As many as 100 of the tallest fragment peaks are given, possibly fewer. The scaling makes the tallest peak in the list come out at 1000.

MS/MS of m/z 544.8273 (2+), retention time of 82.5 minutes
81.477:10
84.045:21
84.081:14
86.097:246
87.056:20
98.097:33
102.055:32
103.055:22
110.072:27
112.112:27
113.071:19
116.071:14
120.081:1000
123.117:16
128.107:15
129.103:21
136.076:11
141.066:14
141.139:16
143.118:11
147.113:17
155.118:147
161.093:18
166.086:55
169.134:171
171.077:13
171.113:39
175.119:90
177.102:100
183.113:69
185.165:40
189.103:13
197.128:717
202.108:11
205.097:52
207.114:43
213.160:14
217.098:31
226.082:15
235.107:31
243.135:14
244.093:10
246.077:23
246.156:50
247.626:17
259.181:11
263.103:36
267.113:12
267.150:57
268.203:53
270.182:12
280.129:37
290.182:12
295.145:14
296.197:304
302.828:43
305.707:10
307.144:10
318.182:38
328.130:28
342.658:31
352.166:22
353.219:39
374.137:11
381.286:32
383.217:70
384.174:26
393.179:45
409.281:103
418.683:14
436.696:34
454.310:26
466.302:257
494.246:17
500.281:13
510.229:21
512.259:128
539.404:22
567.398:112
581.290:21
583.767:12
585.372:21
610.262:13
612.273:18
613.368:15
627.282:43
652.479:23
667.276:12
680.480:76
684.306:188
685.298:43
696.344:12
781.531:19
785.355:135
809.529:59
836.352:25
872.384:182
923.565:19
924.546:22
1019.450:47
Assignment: RILALLENF (prob. 98%)
Modified residues: none
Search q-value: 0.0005
Protein's organism: Mus musculus
Stretches of unproven order: R1-A4
Fragment matches:
84.05: imm. E-H2O
86.10: imm. L/I
87.06: imm. N
102.06: imm. E
120.08: imm. F
166.09: y1
263.10: y2-NH3
280.13: y2
454.31: b4
539.40: a5
567.40: b5
680.48: b6
781.53: a7
809.53: b7
923.57: b8

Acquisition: In terms of species, the sample is from Mus musculus. Conditions of this sample: strain: C57BL/6; material: jejunum enterocytes. Proteolysis was carried out with trypsin. Spectra were acquired by HCD fragmentation.